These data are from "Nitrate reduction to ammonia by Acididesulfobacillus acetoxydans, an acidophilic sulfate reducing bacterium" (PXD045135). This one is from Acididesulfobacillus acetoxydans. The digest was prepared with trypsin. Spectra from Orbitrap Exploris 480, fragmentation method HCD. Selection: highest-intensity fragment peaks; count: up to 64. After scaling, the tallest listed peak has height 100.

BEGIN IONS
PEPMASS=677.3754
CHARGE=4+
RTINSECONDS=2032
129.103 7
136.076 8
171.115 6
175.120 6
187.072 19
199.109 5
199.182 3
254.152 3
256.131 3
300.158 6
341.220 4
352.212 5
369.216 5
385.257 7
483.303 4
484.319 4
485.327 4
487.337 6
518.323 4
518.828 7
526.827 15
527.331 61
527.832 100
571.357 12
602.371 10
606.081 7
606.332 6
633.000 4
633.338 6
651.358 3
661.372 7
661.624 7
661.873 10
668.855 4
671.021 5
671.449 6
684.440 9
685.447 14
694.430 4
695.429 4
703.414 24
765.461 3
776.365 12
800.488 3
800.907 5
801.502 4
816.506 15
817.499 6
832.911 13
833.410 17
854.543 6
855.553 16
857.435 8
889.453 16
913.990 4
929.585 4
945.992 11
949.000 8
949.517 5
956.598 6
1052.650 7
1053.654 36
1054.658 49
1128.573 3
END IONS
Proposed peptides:
- M(+15.99)LM(+15.99)TKDDLTRDQALLLLTDLAKR	very likely
Molecular formula: C115H204N32O38S2 | Precursor error: +9.9 ppm | Share of listed intensity explained: 24% | Bond coverage: 8 of 22 | Protein: Cytosolic protein (DEACI_0978, A0A8S0W9E1) | Location: 1-23 | Precursor neutral mass: 2705.472 Da | Order taken from the database: M1-A13, L20-K22
Fragment annotation: y6 (703.41); b14++ M+1 (833.41); b15++ (889.45); y7 (816.51); b14++ (832.91); b13++ (776.37); b16++ (945.99); prec-CH4SO++++ M+2 (661.87); y5 (602.37); prec-CH4SO++++ (661.37); prec-CH4SO++++ M+1 (661.62); y4 (487.34); y1 (175.12); y6++ (352.21); y8 (929.59)
Further peaks fit a co-eluting peptide: EGIPTGLLSVPLR/2 at m/z 676.40, with b2 (187.07); b3 (300.16); y3 (385.26); y5 (571.36); y10 (1052.65)